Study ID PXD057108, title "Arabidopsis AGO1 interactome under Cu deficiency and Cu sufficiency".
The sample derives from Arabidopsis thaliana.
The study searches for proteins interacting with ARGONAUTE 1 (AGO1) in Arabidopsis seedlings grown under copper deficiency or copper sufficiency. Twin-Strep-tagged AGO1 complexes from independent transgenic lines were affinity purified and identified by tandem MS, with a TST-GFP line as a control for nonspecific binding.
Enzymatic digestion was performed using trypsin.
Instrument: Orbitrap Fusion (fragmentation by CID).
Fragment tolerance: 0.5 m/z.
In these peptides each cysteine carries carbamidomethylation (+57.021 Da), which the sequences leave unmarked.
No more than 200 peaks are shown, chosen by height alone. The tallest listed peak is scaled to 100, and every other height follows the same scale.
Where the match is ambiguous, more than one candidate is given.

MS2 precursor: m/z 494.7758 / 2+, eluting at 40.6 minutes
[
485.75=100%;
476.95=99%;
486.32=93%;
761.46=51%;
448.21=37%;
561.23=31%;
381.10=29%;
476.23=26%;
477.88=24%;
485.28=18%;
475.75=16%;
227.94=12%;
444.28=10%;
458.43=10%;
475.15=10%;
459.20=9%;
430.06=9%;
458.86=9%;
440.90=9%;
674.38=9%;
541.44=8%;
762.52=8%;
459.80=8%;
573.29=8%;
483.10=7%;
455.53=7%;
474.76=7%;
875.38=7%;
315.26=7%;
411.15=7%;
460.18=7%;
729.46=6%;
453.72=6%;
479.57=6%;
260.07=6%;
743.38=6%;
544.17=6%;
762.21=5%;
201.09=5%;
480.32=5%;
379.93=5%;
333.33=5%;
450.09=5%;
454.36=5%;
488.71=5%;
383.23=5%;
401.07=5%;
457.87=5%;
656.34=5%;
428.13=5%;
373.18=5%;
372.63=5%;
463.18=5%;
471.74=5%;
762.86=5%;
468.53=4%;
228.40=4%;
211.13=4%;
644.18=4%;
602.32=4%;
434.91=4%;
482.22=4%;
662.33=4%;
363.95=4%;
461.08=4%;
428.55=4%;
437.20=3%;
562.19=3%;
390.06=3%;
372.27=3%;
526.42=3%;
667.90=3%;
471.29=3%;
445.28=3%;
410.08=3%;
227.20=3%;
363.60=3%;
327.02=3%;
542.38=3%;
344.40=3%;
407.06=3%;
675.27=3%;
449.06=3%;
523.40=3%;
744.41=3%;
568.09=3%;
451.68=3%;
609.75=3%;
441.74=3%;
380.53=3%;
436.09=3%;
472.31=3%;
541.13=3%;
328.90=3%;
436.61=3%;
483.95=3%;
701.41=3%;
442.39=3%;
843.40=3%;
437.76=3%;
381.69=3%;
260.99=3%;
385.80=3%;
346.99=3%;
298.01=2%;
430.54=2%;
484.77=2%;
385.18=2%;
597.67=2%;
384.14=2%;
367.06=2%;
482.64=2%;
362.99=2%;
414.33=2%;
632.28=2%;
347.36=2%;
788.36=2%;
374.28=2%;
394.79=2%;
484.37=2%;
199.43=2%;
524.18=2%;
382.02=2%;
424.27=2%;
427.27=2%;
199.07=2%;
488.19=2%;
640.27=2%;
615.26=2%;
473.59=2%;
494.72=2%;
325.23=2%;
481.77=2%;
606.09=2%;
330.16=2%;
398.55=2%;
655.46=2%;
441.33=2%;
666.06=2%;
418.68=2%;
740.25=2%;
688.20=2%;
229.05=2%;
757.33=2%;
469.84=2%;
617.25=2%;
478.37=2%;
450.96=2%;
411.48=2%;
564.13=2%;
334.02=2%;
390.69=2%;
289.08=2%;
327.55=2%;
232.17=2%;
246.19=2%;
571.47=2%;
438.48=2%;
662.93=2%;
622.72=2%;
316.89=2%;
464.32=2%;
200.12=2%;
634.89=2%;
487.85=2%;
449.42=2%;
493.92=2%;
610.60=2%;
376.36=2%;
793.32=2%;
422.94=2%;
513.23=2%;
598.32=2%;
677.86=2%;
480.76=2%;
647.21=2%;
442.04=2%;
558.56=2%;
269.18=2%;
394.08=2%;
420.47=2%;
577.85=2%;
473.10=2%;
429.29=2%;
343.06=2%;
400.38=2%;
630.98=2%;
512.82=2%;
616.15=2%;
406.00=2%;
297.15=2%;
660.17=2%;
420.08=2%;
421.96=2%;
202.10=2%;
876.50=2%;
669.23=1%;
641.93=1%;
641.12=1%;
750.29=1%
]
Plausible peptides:
#1 INSLLDTGR 99%
Mods: none; Calculated monoisotopic mass: 987.5349 Da; Source protein: Probable methyltransferase PMT2 (At1g26850, B9DFI7); Protein positions: 455-463; Observed mass: 987.537 Da; Order not fixed by the main ion series: I1-N2, D6-R9
Ions assigned: 448.21 y4 | 561.23 y5 | 674.38 y6 | 761.46 y7 | 381.10 y7^2 | 227.94 b2 | 541.44 b5 | 211.13 b2-NH3 | 485.75 precursor-H2O^2 | 449.06 y4 13C | 542.38 b5 13C | 562.19 y5 13C | 675.27 y6 13C